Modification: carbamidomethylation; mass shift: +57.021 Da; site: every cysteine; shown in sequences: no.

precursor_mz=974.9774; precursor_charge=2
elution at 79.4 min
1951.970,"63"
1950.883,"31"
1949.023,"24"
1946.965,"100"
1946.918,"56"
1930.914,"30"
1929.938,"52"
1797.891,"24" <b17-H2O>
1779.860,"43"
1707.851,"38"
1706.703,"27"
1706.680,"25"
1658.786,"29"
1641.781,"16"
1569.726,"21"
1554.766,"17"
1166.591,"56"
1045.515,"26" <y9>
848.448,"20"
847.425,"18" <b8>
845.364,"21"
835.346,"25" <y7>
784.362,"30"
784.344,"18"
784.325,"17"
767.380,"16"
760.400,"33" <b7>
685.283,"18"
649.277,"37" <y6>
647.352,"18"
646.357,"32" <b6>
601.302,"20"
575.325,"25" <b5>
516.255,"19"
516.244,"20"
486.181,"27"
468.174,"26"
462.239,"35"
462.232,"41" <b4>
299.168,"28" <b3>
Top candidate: NLAYIANSGPLWQNTTAD
Est. probability: 0.99
Other contenders: none
Modified residues: none | Chemical formula: C86H129N23O29 | Theoretical neutral mass: 1947.9327 Da | Error: +3.9 ppm | Intensity explained: 23% | Protein: Tail fiber protein (A0A6M4B7C7) | Specificity: one end was not made by the enzyme

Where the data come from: The digest was prepared with trypsin. For these measurements the instrument was timsTOF HT.